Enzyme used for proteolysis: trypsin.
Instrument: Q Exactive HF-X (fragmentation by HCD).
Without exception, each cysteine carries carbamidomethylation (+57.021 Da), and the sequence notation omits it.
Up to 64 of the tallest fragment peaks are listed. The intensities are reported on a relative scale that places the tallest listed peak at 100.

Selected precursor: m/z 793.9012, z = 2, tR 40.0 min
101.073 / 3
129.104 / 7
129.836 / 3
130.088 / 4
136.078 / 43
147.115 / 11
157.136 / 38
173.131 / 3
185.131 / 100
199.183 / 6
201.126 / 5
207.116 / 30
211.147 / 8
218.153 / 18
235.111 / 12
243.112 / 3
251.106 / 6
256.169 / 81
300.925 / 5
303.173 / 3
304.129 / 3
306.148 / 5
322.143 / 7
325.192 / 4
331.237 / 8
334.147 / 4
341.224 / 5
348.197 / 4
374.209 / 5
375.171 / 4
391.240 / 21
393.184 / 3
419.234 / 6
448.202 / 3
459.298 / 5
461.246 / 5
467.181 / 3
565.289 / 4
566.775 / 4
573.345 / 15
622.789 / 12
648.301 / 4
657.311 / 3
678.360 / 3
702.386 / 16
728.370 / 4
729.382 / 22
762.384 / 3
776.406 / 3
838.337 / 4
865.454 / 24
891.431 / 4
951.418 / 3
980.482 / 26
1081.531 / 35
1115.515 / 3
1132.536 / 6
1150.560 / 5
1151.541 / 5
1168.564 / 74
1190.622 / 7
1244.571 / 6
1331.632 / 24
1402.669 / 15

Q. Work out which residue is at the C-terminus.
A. Lysine, K.

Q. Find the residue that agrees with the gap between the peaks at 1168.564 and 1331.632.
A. A residue mass of 163.063, that of tyrosine (Y), matches the observed gap of 163.068.

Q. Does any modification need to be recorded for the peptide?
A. No.

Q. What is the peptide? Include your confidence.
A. LAAYSTDYENQIAK (almost certain)

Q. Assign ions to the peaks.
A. 185.131 is b2, 256.169 is b3, 1168.564 is y10, 136.078 is immonium Y, 157.136 is a2, 1081.531 is y9, 207.116 is int(AY-CO), 980.482 is y8, 1331.632 is y11, 865.454 is y7, 391.240 is a4, 218.153 is y2, 702.386 is y6, 1402.669 is y12, 573.345 is y5, 235.111 is int(AY), 147.115 is y1, 331.237 is y3, 129.104 is y1-H2O, 322.143 is int(AYS), 251.106 is int(YS), 419.234 is b4, 1150.560 is y10-H2O, 201.126 is y2-NH3, 1151.541 is y10-NH3, 306.148 is int(AAY), 459.298 is y4, 130.088 is y1-NH3, 467.181 is int(YSTD), 657.311 is y11-H2O 2+, 243.112 is int(NQ), 101.073 is immonium Q, 393.184 is int(AAYS)

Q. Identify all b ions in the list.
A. b2, b3 and b4.

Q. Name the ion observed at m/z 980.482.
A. You are looking at y8 at m/z 980.482, which corresponds to the last 8 residues (DYENQIAK), charge 1+.

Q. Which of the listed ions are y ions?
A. y1, y2, y3, y4, y5, y6, y7, y8, y9, y10, y11 and y12.

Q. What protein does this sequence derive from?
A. ABC transporter permease (CKN69_01445, A0A7Z8G6W0, Carnobacterium divergens), residues 224 to 237.